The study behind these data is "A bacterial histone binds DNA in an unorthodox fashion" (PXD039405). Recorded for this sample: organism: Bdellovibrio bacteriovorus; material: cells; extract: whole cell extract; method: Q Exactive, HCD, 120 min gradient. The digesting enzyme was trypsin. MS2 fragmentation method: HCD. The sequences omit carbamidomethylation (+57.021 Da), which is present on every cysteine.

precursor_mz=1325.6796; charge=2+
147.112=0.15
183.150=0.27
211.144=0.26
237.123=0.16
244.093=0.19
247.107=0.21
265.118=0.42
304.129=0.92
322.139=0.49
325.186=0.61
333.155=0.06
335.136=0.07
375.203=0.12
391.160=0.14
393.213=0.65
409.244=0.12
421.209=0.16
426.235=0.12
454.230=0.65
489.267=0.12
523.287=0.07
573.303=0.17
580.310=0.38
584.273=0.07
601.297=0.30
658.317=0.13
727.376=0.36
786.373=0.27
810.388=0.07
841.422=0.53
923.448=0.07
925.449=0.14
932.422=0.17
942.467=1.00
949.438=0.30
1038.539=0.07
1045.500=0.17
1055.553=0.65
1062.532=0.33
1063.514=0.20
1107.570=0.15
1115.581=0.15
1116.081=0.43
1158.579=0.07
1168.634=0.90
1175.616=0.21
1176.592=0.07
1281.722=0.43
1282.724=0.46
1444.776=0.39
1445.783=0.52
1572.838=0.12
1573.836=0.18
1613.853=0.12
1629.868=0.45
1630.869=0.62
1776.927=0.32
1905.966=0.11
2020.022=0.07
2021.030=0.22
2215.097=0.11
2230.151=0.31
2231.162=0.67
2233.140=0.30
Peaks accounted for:
mz,ion
147.112,y1
183.150,PL-CO internal
211.144,PL internal
237.123,a2
244.093,NE internal
247.107,b2-H2O
265.118,b2
304.129,b3-H2O
322.139,b3
325.186,PLN internal
333.155,FGQ internal
335.136,GNY internal
391.160,NEF internal
393.213,a4
409.244,y3
421.209,b4
454.230,PLNE internal
523.287,y4
580.310,y5
601.297,PLNEF internal
658.317,PLNEFG internal
727.376,y6
841.422,y7
925.449,y8-NH3
942.467,y8
1055.553,y9
1115.581,y19++
1168.634,y10
1281.722,y11
1282.724,y11 isotope
1444.776,y12
1445.783,y12 isotope
1572.838,y13
1573.836,y13 isotope
1629.868,y14
1630.869,y14 isotope
1776.927,y15
1905.966,y16
2020.022,y17
2230.151,y19
2231.162,y19 isotope
Best hit: YTGVPLNEFGQYILLTNFGNYVK [99%]
Modifications: none; Formula: C126H184N28O35; Theoretical neutral mass: 2649.3479 Da; Precursor mass error: -1.2 ppm; Backbone bonds with an ion: 19 of 22; Observed mass: 2649.345 Da